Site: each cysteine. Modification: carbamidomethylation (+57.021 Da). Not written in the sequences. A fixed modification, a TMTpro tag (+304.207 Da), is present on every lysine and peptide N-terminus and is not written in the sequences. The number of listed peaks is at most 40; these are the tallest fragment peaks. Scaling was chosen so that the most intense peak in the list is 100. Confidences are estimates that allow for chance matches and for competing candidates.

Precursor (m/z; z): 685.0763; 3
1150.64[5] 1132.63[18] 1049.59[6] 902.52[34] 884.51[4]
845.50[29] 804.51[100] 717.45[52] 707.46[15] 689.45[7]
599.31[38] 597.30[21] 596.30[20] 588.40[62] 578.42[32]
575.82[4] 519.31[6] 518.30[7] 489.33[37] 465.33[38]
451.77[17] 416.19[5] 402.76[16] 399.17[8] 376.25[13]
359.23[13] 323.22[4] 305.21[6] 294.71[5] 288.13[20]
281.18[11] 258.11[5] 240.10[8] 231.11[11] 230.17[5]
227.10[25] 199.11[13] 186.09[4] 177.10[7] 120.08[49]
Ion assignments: y_3 at 707.46, y_4 at 804.51, y_4²⁺ at 402.76, b_1 at 376.25, b_2 at 489.33, b_3 at 588.40, b_4 at 717.45, b_5 at 845.50, b_6 at 902.52, b_7 at 1049.59, b_8 at 1150.64, y_3-H2O at 689.45, b_6-H2O at 884.51, b_8-H2O at 1132.63, internal QG at 186.09, internal EQ-H2O at 240.10, internal EQ at 258.11, imm(F) at 120.08, whole tag at 305.21
Potential peptides:
- ALVEQGFTVPE[+14.0157]IK (25%)

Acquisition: The origin of the sample is Homo sapiens. Digestion protease: trypsin. Acquired on Orbitrap Exploris 480 with HCD.